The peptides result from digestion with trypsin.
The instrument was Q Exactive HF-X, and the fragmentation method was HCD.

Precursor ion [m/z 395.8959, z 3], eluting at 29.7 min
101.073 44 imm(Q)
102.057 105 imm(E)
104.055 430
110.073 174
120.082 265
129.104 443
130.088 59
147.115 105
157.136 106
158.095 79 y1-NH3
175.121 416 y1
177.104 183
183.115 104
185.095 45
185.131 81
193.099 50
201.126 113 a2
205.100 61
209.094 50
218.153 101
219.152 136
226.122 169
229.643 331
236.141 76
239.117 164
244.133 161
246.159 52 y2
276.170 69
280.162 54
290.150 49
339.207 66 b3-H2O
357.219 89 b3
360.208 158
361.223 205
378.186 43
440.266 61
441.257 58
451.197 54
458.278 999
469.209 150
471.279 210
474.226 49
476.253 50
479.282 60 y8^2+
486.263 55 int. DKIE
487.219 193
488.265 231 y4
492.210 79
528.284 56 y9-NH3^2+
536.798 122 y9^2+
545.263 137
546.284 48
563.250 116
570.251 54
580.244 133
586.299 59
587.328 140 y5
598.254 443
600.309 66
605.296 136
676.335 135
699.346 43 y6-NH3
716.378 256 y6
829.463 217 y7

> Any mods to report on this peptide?
No reportable modification.

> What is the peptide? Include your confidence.
IDKIEVQNAR
Match confidence: 99%
Looks chimeric with: HTTEEMPSVR, charge 3, m/z 396.19; its peaks: b2 239.117, y3 361.223, y4 458.278, b4 469.209, b5 598.254